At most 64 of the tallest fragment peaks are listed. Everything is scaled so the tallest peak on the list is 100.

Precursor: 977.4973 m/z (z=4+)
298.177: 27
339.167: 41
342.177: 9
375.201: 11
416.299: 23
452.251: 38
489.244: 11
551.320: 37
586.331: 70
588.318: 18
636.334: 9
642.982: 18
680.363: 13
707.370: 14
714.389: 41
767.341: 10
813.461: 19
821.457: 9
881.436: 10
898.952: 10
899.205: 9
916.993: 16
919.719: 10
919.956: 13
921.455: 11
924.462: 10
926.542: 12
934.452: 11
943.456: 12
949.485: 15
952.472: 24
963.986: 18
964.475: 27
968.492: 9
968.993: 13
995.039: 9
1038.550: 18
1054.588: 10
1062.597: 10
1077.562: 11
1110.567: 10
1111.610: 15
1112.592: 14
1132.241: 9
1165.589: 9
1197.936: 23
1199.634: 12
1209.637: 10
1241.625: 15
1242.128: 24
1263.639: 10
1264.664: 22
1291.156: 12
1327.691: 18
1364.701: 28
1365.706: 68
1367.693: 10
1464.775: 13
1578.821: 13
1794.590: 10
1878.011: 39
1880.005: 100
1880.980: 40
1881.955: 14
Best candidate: LTTPTYGDLNHLVSATM(ox)SGVTTCLRFPGQLNADLRK (confidence 0.90)
Modified residues: oxidation on M17
Precursor error: -4.3 ppm
Bond coverage: 11 of 35
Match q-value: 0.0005
Order not fixed by the main ion series: L1-T3, T5-Y6, G7-L12, S14-M17, G19-V20, T21-F26, P27-D33, L34-R35
Annotation: 416.299: y3; 1111.610: y10; 916.993: y16++; 995.039: y18++; 1038.550: y19++; 1241.625: y23++; 1291.156: y24++; 1077.562: y30+++; 1165.589: y32+++; 1197.936: y33+++; 1880.980: b35++; 1209.637: y23-CH4SO++; 1578.821: y29-NH3++; 298.177: b3-H2O; 1242.128: y23++ M+1
Apparently also in the isolation window: FVQNVTSDLQLAAEFAAK (2+, m/z 976.51): 375.201: b3; 489.244: b4; 588.318: b5; 636.334: y6; 707.370: y7; 1364.701: y13

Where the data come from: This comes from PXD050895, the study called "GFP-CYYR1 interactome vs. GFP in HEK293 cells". Origin (species): Homo sapiens. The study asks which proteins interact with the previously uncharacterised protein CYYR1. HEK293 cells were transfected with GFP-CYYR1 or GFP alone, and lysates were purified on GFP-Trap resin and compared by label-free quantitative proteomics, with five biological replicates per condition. Sample details: strain: HEK293; material: cell lysate; extract: GFP-Trap affinity pull-down. Peptides were produced with trypsin as the protease. Which instrument and fragmentation? Q Exactive HF-X and HCD.